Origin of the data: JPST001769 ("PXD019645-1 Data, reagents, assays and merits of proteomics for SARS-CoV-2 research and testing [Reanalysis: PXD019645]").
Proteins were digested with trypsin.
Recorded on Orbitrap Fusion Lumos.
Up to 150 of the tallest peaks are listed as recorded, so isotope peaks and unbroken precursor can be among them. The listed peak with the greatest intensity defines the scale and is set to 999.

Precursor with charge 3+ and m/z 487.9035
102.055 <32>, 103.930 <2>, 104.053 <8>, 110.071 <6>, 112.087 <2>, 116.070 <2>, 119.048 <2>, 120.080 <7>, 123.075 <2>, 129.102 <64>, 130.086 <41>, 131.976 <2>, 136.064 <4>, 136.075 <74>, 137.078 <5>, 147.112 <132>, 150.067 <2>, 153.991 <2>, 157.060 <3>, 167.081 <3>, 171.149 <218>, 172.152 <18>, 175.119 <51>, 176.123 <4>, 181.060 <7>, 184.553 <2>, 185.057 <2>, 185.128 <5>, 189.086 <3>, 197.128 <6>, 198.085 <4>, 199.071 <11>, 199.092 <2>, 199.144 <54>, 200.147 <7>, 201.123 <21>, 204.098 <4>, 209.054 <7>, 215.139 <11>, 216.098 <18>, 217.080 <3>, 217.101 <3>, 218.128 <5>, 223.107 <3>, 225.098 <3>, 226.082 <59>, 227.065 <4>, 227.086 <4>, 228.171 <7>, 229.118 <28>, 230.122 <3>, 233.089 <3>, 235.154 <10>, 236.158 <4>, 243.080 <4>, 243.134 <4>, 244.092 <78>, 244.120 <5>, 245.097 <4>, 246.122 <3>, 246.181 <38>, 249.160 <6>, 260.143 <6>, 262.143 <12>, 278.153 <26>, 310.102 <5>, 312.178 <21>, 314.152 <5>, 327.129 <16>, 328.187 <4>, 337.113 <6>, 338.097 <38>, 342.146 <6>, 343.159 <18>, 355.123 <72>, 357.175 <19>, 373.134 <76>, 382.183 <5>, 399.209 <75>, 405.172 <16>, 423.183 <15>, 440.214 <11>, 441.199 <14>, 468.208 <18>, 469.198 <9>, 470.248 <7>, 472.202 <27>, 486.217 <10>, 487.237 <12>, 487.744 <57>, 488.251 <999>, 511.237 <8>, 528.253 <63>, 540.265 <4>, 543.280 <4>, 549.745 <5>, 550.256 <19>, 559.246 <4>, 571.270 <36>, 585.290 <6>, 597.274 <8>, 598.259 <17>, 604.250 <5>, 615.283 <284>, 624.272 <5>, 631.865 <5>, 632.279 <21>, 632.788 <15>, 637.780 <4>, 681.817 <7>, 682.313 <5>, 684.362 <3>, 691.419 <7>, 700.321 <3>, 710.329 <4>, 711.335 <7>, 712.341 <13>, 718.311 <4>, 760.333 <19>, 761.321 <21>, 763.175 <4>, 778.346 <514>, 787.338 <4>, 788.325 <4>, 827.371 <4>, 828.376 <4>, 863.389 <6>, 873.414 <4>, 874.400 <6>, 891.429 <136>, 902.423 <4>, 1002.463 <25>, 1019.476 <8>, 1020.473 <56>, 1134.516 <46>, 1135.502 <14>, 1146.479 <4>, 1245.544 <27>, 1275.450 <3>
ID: VVENEIYSESHR
ID confidence: near certain
PTMs: none
Chemical formula: C62H96N18O23
Calculated mass: 1460.6896 Da
Error: -0.6 ppm
Matched intensity: 56%
Cleavages seen: 11 of 11
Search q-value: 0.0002
Observed mass: 1460.689 Da
Labelled peaks:
m/z 175.119: y1
m/z 312.178: y2
m/z 399.209: y3
m/z 528.253: y4
m/z 615.283: y5
m/z 778.346: y6
m/z 891.429: y7
m/z 1020.473: y8
m/z 1134.516: y9
m/z 632.279: y10 2+
m/z 681.817: y11 2+
m/z 199.144: b2
m/z 328.187: b3
m/z 571.270: b5
m/z 382.183: y3-NH3
m/z 597.274: y5-H2O
m/z 598.259: y5-NH3
m/z 760.333: y6-H2O
m/z 761.321: y6-NH3
m/z 873.414: y7-H2O
m/z 874.400: y7-NH3
m/z 1002.463: y8-H2O
m/z 559.246: y9-NH3 2+
m/z 1245.544: y10-H2O
m/z 171.149: a2
m/z 543.280: a5
m/z 189.086: int. SE-CO
m/z 199.071: int. SE-H2O
m/z 201.123: int. VE-CO
m/z 215.139: int. EI-CO
m/z 216.098: int. EN-CO
m/z 217.080: int. SE
m/z 225.098: int. SH
m/z 226.082: int. EN-H2O
m/z 229.118: int. VE
m/z 243.134: int. EI
m/z 244.092: int. EN
m/z 343.159: int. VEN
m/z 355.123: int. ENE-H2O
m/z 357.175: int. NEI
m/z 373.134: int. ENE
m/z 472.202: int. VENE
m/z 486.217: int. ENEI
m/z 102.055: imm E
m/z 110.071: imm H
m/z 112.087: imm R-NH3
m/z 136.075: imm Y
m/z 137.078: imm Y iso1
m/z 172.152: a2 iso1
m/z 176.123: y1 iso1
m/z 200.147: b2 iso1
m/z 217.101: int. EN-CO iso1
m/z 227.086: int. EN-H2O iso1
m/z 230.122: int. VE iso1
m/z 245.097: int. EN iso1
m/z 682.313: y11 2+ iso1